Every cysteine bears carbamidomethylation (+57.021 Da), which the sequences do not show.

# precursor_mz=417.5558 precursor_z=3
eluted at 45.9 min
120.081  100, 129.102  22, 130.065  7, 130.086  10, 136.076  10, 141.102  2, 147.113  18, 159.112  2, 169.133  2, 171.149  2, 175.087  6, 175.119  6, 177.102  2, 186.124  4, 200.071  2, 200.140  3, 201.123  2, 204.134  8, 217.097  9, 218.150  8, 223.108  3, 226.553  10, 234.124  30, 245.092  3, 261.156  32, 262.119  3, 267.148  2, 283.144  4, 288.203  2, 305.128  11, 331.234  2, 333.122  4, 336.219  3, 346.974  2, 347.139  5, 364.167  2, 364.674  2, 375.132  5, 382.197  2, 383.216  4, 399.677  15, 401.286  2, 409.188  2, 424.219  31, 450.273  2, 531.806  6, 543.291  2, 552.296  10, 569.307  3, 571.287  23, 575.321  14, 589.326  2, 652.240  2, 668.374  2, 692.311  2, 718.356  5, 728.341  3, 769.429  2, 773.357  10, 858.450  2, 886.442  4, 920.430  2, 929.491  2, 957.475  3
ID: FGERW(+15.99)VEIAK (likely)
Neutral mass: 1249.646 Da
Ions assigned: y1 = 147.113, y2 = 218.150, y3 = 331.234, y9^2 = 552.296, b5 = 692.311, b7 = 920.430, y1-H2O = 129.102, y1-NH3 = 130.086, y2-H2O = 200.140, y2-NH3 = 201.123, y9-H2O^2 = 543.291, a2 = 177.102, immonium F = 120.081

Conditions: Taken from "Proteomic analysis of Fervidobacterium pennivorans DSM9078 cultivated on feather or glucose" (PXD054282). Sample from Fervidobacterium pennivorans DSM 9078. The sample: strain: DSM 9078; genome: CP003260. Digestion was done with trypsin. What were the spectra measured on? Orbitrap Exploris 480.